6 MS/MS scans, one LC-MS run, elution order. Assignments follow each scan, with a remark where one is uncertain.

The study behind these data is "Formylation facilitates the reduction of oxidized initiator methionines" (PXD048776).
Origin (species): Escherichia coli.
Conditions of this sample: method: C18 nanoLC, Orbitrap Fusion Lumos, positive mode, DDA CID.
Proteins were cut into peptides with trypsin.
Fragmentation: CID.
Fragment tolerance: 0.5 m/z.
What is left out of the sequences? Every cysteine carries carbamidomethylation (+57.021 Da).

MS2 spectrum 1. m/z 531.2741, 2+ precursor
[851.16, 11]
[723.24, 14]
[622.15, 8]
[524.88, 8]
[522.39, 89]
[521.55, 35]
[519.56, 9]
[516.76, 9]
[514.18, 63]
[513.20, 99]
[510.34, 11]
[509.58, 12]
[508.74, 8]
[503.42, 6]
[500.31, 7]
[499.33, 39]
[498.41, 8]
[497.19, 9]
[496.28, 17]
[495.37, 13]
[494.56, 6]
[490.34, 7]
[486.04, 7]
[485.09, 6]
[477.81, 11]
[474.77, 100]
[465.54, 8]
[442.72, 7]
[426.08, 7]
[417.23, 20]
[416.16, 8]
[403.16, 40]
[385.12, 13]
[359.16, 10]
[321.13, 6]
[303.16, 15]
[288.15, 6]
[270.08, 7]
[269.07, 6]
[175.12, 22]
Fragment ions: 175.12 (y1), 622.15 (y5), 723.24 (y6), 851.16 (y7), 426.08 (y7^2+), 417.23 (y7-18^2+), 465.54 (y8-18^2+), 321.13 (b3-18), 474.77 (y8^2+ or y4), 522.39 (prec-18^2+)
Top candidate: LPQTM(ox)QTAR, moderate, 65%

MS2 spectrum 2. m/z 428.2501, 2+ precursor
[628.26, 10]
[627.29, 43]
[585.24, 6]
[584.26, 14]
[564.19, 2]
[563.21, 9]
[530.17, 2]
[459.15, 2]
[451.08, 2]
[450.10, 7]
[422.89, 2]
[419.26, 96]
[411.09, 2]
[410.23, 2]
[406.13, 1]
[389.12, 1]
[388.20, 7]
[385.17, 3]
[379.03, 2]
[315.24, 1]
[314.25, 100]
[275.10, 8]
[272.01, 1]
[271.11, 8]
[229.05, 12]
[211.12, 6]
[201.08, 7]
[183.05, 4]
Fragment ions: 275.10 (y2), 388.20 (y3), 627.29 (y6), 314.25 (y6^2+), 229.05 (b2), 211.12 (b2-18), 450.10 (b5-18), 563.21 (b6-18), 201.08 (a2), 419.26 (prec-18^2+), 389.12 (y3 13C), 451.08 (b5-18 13C), 564.19 (b6-18 13C), 628.26 (y6 13C)
Top candidate: EVPAAIQK, high, 90%
Bond coverage: 3 of 7

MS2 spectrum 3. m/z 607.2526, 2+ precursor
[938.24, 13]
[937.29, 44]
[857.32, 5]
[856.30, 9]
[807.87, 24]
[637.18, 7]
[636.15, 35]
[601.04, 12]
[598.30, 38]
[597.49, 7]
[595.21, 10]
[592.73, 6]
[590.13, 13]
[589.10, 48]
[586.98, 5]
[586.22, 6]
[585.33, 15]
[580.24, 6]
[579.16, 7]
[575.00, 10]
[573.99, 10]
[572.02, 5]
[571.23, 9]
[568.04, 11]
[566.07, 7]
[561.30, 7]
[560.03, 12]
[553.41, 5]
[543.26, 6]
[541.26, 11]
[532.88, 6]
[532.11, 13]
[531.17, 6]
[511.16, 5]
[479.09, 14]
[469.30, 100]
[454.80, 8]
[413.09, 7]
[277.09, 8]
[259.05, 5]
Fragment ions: 579.16 (y4), 636.15 (y5), 937.29 (y8), 469.30 (y8^2+), 277.09 (b2), 259.05 (b2-18), 413.09 (b4-18), 560.03 (b5-18), 598.30 (prec-18^2+), 637.18 (y5 13C), 938.24 (y8 13C)
Top candidate: EM(ox)PGFGEQM(ox)R, low, 55%

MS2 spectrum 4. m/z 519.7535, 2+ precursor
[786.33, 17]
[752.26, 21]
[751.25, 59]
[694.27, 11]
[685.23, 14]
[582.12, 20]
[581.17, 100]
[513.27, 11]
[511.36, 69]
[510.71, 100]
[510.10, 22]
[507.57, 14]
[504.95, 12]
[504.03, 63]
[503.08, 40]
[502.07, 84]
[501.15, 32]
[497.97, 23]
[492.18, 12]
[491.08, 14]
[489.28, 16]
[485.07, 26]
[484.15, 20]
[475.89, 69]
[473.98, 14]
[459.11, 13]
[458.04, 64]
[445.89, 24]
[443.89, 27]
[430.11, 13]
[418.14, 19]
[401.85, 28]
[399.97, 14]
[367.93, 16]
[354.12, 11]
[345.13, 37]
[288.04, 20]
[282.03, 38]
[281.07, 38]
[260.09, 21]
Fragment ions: no ion series assigned
Top candidate: no reliable match

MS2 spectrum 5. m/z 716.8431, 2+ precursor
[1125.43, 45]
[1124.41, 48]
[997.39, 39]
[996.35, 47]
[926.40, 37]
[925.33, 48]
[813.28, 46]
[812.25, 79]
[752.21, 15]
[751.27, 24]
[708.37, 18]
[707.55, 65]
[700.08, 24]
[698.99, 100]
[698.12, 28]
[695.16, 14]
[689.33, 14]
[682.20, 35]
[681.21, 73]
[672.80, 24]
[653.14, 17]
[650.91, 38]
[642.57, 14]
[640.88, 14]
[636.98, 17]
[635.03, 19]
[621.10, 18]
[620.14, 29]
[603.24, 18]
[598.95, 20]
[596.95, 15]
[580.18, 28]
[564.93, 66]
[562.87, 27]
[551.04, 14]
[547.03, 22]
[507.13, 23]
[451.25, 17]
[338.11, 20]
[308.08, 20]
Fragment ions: no ion series assigned
Top candidate: unassigned

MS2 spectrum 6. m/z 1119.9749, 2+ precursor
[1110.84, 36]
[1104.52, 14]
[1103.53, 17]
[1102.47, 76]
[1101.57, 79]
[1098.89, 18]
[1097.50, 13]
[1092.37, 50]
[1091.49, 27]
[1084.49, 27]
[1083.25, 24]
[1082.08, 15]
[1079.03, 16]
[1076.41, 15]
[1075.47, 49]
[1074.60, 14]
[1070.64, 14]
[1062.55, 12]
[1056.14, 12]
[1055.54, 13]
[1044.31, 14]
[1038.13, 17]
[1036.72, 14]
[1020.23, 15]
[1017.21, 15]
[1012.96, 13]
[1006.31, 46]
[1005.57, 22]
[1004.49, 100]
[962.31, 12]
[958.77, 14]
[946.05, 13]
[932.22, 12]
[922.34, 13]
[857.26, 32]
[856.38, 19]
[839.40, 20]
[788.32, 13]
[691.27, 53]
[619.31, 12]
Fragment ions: no ion series assigned
Top candidate: no peptide assigned